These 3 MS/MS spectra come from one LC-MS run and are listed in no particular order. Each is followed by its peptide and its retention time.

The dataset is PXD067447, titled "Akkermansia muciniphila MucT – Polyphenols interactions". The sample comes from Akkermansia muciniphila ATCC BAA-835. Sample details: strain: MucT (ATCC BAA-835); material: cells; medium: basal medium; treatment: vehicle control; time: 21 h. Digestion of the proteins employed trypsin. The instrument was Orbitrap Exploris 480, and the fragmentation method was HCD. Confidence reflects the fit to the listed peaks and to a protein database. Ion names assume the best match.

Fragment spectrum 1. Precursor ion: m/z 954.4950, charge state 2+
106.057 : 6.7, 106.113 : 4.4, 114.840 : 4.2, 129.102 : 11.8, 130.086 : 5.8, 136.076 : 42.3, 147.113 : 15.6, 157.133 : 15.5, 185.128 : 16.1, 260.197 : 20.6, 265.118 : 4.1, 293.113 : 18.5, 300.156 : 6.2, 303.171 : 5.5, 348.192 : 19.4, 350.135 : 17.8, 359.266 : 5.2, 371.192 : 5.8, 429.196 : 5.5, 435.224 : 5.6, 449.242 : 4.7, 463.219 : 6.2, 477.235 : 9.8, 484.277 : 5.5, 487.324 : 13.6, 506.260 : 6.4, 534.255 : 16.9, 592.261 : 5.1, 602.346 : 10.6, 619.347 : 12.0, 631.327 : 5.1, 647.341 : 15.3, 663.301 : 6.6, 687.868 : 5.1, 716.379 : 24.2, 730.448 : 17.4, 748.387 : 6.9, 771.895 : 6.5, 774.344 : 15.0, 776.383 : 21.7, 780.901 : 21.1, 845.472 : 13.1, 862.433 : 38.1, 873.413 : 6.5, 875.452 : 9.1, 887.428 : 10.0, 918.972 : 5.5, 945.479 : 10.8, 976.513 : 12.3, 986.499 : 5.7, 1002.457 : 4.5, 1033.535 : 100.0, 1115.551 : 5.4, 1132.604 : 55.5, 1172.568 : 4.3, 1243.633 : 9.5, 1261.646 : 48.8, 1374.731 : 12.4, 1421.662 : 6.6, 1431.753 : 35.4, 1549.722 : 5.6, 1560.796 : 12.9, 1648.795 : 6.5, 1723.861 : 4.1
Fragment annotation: y1 +K at 147.113, y2 +L at 260.197, y3 +V at 359.266, y4 +Q at 487.324, y5 +D at 602.346, y6 +K at 730.448, y7 +D at 845.472, y8 +M at 976.513, y9 +G at 1033.535, y10 +V at 1132.604, y11 +E at 1261.646, y11^2+ at 631.327, y12 +L at 1374.731, y12^2+ at 687.868, y13 +G at 1431.753, y13^2+ at 716.379, y14 +E at 1560.796, y14^2+ at 780.901, y15 +Y at 1723.861, y15^2+ at 862.433, y16^2+ +L at 918.972, b2 +AL at 185.128, b3 +Y at 348.192, b4 +E at 477.235, b5 +G at 534.255, b6 +L at 647.341, b7 +E at 776.383, b8 +V at 875.452, b13 at 1421.662, b14 +Q at 1549.722, b15 +V at 1648.795, y1-H2O at 129.102, y1-NH3 at 130.086, y11-H2O at 1243.633, y14-H2O^2+ at 771.895, a2 at 157.133, a4 at 449.242, a5 at 506.260, a6 at 619.347, a7 at 748.387, precursor-H2O^2+ at 945.479, int. YE-CO at 265.118, int. YE at 293.113, int. EGL at 300.156, int. YEG at 350.135, int. EGLE at 429.196, int. LYEG at 463.219, immonium Y at 136.076
Candidate sequences:
  ALYEGLEVGMDKDQVLK, probability 99%
Elution time: 30.0 minutes

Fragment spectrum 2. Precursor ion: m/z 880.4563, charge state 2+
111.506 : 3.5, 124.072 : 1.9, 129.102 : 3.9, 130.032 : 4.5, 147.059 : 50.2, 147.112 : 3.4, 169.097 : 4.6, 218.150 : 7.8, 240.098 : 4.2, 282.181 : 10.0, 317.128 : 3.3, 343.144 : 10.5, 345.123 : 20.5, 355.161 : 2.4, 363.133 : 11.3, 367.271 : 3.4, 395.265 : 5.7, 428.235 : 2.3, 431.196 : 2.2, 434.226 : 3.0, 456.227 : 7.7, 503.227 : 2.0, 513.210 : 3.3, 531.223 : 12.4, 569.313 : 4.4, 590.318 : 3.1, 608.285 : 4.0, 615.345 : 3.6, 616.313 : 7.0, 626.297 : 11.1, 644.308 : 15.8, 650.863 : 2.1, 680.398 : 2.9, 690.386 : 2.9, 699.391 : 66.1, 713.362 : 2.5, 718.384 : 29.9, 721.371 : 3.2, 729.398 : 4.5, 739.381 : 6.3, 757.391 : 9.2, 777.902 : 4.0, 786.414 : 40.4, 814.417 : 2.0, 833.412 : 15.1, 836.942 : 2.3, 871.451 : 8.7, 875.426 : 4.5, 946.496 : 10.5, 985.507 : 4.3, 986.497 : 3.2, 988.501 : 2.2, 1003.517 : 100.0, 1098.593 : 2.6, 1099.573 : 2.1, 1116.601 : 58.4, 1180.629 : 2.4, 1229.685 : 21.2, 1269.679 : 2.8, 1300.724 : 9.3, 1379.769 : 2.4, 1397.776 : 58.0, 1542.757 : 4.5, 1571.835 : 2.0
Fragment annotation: y1 +K at 147.112, y2 +A at 218.150, y4 +SE at 434.226, y7 +GAR at 718.384, y8 +D at 833.412, y9 +L at 946.496, y10 +G at 1003.517, y11 +I at 1116.601, y12 +L at 1229.685, y12^2+ at 615.345, y13 +A at 1300.724, y13^2+ at 650.863, y14 +P at 1397.776, y14^2+ at 699.391, y15 +C(pam) at 1571.835, y15^2+ at 786.414, y16^2+ +T at 836.942, b3 +STC(pam) at 363.133, b5 +PA at 531.223, b6 +L at 644.308, b7 +I at 757.391, b8 +G at 814.417, b15 at 1542.757, y1-H2O at 129.102, y10-H2O at 985.507, y10-NH3 at 986.497, y11-H2O at 1098.593, y11-NH3 at 1099.573, y14-H2O at 1379.769, y14-H2O^2+ at 690.386, y15-NH3^2+ at 777.902, b3-H2O at 345.123, b5-H2O at 513.210, b6-H2O at 626.297, b7-H2O at 739.381, a5 at 503.227, a6 at 616.313, a7 at 729.398, precursor-H2O^2+ at 871.451, int. PA at 169.097, int. PAL at 282.181, int. C(pam)PA at 343.144, int. PALI at 395.265, int. C(pam)PAL at 456.227
Candidate sequences:
  STC(pam)PALIGLDGARSEAK, probability 90%
Elution time: 23.9 minutes

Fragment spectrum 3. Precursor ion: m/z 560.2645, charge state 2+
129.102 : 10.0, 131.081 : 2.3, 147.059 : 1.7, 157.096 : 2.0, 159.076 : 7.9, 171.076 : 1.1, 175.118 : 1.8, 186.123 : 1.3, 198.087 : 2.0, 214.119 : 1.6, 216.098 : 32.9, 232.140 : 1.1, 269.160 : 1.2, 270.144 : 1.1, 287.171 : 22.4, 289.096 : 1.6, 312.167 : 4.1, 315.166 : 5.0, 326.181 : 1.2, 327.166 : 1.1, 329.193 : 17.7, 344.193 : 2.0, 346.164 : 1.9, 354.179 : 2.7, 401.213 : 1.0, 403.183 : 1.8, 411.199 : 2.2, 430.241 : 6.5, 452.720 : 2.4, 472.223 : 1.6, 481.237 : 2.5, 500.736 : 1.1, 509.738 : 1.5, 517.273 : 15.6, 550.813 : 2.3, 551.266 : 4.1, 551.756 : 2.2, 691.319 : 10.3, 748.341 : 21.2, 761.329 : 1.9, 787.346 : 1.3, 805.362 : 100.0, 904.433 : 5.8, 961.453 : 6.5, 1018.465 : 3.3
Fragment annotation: y1 +R at 175.118, y2 +G at 232.140, y3 +P at 329.193, y4 +T at 430.241, y5 +S at 517.273, y6 +C(pam) at 691.319, y6^2+ at 346.164, y7 +G at 748.341, y8 +G at 805.362, y8^2+ at 403.183, y9 +V at 904.433, y9^2+ at 452.720, y10 +G at 961.453, y11 +G at 1018.465, y11^2+ at 509.738, b2 +TG at 159.076, b3 +G at 216.098, b4 +V at 315.166, y3-NH3 at 312.167, y8-H2O at 787.346, y10-H2O^2+ at 472.223, y11-H2O^2+ at 500.736, b3-H2O at 198.087, b5-H2O at 354.179, b6-H2O at 411.199, a2 at 131.081, a4 at 287.171, precursor-NH3^2+ at 551.756, int. GV-CO at 129.102, int. GV at 157.096, int. GGV at 214.119, int. GGC(pam) at 289.096
Candidate sequences:
  TGGVGGC(pam)STPGR, probability 90%
Elution time: 8.7 minutes